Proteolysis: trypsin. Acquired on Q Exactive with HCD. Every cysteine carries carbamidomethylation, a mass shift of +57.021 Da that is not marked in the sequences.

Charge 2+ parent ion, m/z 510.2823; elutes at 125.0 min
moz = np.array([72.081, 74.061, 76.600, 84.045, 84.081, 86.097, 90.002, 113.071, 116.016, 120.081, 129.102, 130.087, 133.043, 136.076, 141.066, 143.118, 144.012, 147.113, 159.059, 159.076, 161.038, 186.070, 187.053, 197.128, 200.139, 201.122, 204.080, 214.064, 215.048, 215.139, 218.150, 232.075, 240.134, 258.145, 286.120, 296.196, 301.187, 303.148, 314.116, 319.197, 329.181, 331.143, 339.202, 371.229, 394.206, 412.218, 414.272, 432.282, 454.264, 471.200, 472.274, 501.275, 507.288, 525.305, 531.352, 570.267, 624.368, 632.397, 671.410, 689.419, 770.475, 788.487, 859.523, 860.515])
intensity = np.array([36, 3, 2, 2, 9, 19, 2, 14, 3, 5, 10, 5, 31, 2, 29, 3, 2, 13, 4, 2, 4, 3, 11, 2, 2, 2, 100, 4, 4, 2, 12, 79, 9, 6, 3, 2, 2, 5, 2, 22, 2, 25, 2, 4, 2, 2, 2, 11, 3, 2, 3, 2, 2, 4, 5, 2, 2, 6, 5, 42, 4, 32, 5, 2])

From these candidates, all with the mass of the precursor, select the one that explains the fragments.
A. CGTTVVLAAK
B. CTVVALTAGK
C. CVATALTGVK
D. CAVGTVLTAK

D, i.e. CAVGTVLTAK.

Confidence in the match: confident, 99%
Annotated peaks: 147.113: y1, 218.150: y2, 319.197: y3, 432.282: y4, 531.352: y5, 632.397: y6, 689.419: y7, 788.487: y8, 859.523: y9, 232.075: b2, 331.143: b3, 129.102: y1-H2O, 130.087: y1-NH3, 200.139: y2-H2O, 201.122: y2-NH3, 301.187: y3-H2O, 414.272: y4-H2O, 671.410: y7-H2O, 770.475: y8-H2O, 214.064: b2-H2O, 471.200: b5-H2O, 570.267: b6-H2O, 133.043: a1, 204.080: a2, 303.148: a3, 501.275: precursor-H2O 2+, 141.066: int(GT-H2O), 159.076: int(GT), 197.128: int(LT-H2O), 215.139: int(LT), 240.134: int(VGT-H2O), 258.145: int(VGT), 329.181: int(AVGT), 371.229: int(GTVL), 72.081: imm V, 74.061: imm T, 84.081: imm K-NH3, 86.097: imm L/I